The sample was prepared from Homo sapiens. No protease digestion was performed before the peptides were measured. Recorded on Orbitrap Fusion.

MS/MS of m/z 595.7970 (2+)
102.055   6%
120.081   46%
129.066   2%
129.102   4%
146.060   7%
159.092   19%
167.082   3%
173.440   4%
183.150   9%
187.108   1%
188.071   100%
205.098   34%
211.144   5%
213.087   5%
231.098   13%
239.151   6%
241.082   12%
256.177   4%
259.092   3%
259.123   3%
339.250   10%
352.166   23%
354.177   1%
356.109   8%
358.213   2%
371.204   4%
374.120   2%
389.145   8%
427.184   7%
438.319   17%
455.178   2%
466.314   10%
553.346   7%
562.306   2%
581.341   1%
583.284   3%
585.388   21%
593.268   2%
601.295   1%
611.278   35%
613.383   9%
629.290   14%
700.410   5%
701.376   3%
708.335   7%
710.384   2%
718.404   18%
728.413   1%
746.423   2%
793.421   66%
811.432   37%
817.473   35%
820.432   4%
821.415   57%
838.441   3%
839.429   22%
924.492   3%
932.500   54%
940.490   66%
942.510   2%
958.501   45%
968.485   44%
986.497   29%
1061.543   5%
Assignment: EEDVRPIFW - 0.99
Molecular formula: C56H79N13O16
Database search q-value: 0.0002
Protein: Methylenetetrahydrofolate reductase (NADPH) (MTHFR, P42898)
Species: Homo sapiens
Precursor neutral mass: 1189.579 Da
Stretches of unproven order: P6-I7
Labelled peaks:
y1 205.10
y2 352.17
y4 562.31
y5 718.40
y6 817.47
y7 932.50
y8 1061.54
b2 259.09
b3 374.12
b5 629.29
b7 839.43
b8 986.50
y5-NH3 701.38
b2-H2O 241.08
b3-H2O 356.11
b4-H2O 455.18
b5-H2O 611.28
b6-H2O 708.34
b7-H2O 821.42
b8-H2O 968.49
a1 102.06
a2 231.10
a5 601.30
a7 811.43
a8 958.50
PI-CO internal 183.15
PI internal 211.14
VR internal 256.18
PIF internal 358.21
DVR internal 371.20
VRPI internal 466.31
immonium F 120.08
immonium W 159.09